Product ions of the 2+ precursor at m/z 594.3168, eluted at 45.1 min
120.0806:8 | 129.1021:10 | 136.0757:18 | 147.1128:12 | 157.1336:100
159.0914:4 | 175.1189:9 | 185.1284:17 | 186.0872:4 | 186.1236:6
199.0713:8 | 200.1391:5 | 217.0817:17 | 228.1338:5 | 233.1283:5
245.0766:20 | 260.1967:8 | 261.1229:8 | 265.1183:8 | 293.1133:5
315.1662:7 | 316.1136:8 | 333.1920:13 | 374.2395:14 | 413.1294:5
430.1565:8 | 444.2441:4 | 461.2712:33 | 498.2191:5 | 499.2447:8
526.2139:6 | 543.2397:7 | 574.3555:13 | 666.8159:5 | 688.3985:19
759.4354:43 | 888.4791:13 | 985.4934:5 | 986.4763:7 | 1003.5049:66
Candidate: ALN(+0.98)EANLSNLK, 99%
Calculated mass: 1186.6194 Da; Explained intensity: 78%; Bond coverage: 9 of 10; Protein: Proteasome activator complex subunit 1 (PSME1, Q06323); Residues: 48-58; Residues whose order the peaks leave open: A1-L2
Fragment ions:
| m/z | ion |
|---|---|
| 157.1336 | a2 |
| 1003.5049 | y9 |
| 759.4354 | y7 |
| 461.2712 | y4 |
| 245.0766 | internal N(+0.98)E |
| 688.3985 | y6 |
| 217.0817 | internal N(+0.98)E-CO |
| 185.1284 | b2 |
| 374.2395 | y3 |
| 574.3555 | y5 |
| 888.4791 | y8 |
| 147.1128 | y1 |
| 129.1021 | y1-H2O |
| 430.1565 | internal N(+0.98)EAN |
| 316.1136 | internal N(+0.98)EA |
| 260.1967 | y2 |
| 986.4763 | y9-NH3 |
| 315.1662 | internal NLS |
| 200.1391 | internal NL-CO |
| 228.1338 | internal NL |
| 985.4934 | y9-H2O |
| 186.0872 | internal AN |
| 444.2441 | y4-NH3 |

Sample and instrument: The sample originates from Homo sapiens. Sample details: clinical group: histologically normal; time: adult; material: CD4+ T cells; extract: basic reversed-phase peptide fractionation; method: basic reversed-phase fractionation, LTQ Orbitrap Elite; fraction: 14. The spectra were recorded with HCD fragmentation.